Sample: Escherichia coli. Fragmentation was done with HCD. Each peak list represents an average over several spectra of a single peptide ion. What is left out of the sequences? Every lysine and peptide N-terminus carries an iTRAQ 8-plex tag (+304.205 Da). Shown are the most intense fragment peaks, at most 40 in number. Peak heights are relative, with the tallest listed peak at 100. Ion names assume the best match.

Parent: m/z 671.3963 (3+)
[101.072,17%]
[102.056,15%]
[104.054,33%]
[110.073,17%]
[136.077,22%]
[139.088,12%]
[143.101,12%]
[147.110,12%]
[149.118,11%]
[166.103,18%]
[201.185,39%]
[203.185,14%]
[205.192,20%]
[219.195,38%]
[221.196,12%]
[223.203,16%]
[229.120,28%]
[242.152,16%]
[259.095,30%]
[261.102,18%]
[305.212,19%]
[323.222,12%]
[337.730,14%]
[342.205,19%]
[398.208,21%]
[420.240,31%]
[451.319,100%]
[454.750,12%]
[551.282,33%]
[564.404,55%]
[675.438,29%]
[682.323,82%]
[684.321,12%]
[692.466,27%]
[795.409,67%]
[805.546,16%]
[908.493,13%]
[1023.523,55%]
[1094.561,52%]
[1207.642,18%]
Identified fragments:
m/z 451.319: y1 +K
m/z 564.404: y2 +L
m/z 692.466: y3 +Q
m/z 805.546: y4 +I
m/z 420.240: b1 +D
m/z 551.282: b2 +M
m/z 682.323: b3 +M
m/z 795.409: b4 +L
m/z 908.493: b5 +L
m/z 1023.523: b6 +D
m/z 1094.561: b7 +A
m/z 1207.642: b8 +L
m/z 675.438: y3-NH3
m/z 229.120: internal-LD
m/z 242.152: internal-IQ
m/z 342.205: internal-LLD
m/z 101.072: immonium Q
m/z 104.054: immonium M
m/z 305.212: intact tag
Likeliest peptide: DMMLLDALIQLK (very strong)
PTMs: only the fixed ones; Intensity explained: 65%; Backbone bonds with an ion: 11 of 11; Protein: Succinate dehydrogenase iron-sulfur subunit (sdhB, P07014); Residues: 32-43; Protein's organism: Escherichia coli; Residues whose order the peaks leave open: none